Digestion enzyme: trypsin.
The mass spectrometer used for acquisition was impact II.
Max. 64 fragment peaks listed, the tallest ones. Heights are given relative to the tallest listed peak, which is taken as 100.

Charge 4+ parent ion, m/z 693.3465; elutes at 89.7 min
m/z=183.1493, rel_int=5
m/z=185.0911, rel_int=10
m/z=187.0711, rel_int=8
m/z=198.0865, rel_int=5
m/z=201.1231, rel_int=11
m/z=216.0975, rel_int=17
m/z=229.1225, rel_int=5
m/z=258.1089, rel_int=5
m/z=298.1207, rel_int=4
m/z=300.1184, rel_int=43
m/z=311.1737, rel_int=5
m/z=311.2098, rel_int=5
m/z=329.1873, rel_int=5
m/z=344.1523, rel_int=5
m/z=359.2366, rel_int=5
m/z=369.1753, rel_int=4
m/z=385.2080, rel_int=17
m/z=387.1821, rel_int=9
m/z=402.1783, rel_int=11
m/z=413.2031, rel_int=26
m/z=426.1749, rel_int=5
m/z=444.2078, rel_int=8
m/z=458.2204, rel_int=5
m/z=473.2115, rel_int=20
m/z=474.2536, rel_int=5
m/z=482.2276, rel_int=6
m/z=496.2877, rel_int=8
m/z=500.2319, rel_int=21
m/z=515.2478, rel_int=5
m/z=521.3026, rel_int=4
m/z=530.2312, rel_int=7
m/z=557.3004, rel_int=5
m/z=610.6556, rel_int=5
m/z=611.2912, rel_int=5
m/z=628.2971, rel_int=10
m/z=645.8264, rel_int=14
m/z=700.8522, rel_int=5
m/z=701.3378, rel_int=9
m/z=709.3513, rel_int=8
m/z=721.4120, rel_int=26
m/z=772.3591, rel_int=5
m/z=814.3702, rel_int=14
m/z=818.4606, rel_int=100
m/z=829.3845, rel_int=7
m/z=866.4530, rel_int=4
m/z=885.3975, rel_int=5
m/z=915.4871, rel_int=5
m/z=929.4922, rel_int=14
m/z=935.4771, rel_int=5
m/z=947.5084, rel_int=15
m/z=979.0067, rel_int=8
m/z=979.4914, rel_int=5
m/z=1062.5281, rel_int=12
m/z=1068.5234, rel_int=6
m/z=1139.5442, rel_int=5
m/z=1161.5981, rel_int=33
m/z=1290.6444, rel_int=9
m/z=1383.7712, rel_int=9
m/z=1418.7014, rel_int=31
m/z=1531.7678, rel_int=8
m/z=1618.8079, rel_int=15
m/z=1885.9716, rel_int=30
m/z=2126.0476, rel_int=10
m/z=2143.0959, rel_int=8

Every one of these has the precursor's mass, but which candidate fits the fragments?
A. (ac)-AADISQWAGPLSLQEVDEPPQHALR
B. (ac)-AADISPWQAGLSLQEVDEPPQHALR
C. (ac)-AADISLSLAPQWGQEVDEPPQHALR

Result: A, (ac)-AADISQWAGPLSLQEVDEPPQHALR.

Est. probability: 0.99
Fragment annotation:
m/z 185.0911: b2
m/z 187.0711: internal-AD
m/z 198.0865: internal-SQ-H2O
m/z 201.1231: internal-IS
m/z 216.0975: internal-SQ
m/z 258.1089: internal-QE
m/z 300.1184: b3
m/z 359.2366: y3
m/z 385.2080: a4
m/z 402.1783: internal-SQW
m/z 413.2031: b4
m/z 444.2078: internal-DISQ
m/z 458.2204: internal-SLQE
m/z 473.2115: internal-SQWA
m/z 474.2536: y8(2+)
m/z 482.2276: b5-H2O
m/z 500.2319: b5
m/z 628.2971: b6
m/z 645.8264: y11(2+)
m/z 700.8522: y12-H2O(2+)
m/z 701.3378: y12-NH3(2+)
m/z 721.4120: y6
m/z 814.3702: b7
m/z 818.4606: y7
m/z 866.4530: y15(2+)
m/z 885.3975: b8
m/z 929.4922: y8-H2O
m/z 947.5084: y8
m/z 979.0067: y18(2+)
m/z 1062.5281: y9
m/z 1161.5981: y10
m/z 1290.6444: y11
m/z 1418.7014: y12
m/z 1531.7678: y13
m/z 1618.8079: y14
m/z 1885.9716: y17
m/z 2126.0476: y19-NH3
m/z 2143.0959: y19